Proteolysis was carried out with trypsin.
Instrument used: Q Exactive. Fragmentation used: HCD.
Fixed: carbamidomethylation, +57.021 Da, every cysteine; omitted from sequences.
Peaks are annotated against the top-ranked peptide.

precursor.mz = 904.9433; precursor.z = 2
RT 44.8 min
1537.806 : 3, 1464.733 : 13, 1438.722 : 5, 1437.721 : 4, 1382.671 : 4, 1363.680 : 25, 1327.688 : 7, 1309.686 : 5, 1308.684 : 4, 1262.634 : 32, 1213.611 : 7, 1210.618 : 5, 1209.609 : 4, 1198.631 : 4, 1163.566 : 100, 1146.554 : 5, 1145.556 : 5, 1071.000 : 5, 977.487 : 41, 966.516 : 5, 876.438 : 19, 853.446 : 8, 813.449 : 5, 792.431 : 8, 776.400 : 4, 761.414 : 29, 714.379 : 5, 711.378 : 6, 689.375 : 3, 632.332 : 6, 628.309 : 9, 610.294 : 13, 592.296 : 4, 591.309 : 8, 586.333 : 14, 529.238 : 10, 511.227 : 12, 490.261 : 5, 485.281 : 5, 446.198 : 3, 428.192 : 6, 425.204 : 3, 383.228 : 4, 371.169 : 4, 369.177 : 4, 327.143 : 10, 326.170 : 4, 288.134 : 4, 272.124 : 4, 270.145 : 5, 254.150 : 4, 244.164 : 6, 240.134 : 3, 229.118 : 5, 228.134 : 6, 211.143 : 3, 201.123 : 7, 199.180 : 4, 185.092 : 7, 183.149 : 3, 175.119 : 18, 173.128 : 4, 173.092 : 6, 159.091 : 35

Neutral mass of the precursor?
Neutral mass: 1807.872 Da; formula: (m/z − 1.00728) × 2.

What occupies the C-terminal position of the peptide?
Arginine (R).

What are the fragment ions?
m/z 159.091: imm. W
m/z 173.128: internal-TV-CO
m/z 175.119: y1
m/z 201.123: internal-TV
m/z 229.118: internal-LD
m/z 288.134: internal-TW
m/z 327.143: b3-H2O
m/z 428.192: b4-H2O
m/z 446.198: b4
m/z 490.261: y4
m/z 529.238: b5-H2O
m/z 591.309: y5
m/z 628.309: b6-H2O
m/z 761.414: y7
m/z 876.438: y8
m/z 977.487: y9
m/z 1145.556: y10-H2O
m/z 1146.554: y10-H2O isotope
m/z 1163.566: y10
m/z 1262.634: y11
m/z 1363.680: y12
m/z 1464.733: y13

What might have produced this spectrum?
GTWTTVWTDGLTSLDR
Estimated confidence: secure, 99%

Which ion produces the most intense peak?
The ion at m/z 1163.566 is y10, corresponding to the last 10 residues (WTDGLTSLDR), charge 1+.